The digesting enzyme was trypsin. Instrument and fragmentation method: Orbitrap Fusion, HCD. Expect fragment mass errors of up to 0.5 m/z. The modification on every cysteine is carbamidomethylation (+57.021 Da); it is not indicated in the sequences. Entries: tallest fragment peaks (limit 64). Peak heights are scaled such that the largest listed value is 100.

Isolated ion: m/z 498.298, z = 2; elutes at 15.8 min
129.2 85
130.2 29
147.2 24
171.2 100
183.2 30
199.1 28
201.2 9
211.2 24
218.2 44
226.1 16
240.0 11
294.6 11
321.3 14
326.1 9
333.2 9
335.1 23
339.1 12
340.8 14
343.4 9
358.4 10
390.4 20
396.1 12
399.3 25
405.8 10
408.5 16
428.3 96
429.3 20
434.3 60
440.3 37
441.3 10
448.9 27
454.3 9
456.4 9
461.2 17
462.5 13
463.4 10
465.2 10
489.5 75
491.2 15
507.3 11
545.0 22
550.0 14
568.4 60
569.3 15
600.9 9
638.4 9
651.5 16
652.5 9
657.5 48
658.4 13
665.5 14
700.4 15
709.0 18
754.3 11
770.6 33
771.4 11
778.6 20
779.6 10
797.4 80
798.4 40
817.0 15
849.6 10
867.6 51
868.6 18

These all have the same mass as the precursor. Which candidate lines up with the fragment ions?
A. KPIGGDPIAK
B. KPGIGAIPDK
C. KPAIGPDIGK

(A)

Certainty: secure, 99%
Matched peaks: y_4 at 428.3; y_1-H2O at 129.2; prec-H2O^2+ at 489.5; b_6 at 568.4; y_9^2+ at 434.3; y_9 at 867.6; y_7 at 657.5; y_2 at 218.2; y_8 at 770.6; y_1 at 147.2; b_8 at 778.6; y_4 isotope at 429.3; y_9 isotope at 868.6; b_2 at 226.1; b_6 isotope at 569.3; b_3-H2O at 321.3; b_7 at 665.5; y_7 isotope at 658.4; y_8 isotope at 771.4; b_8 isotope at 779.6; b_9 at 849.6; y_2-NH3 at 201.2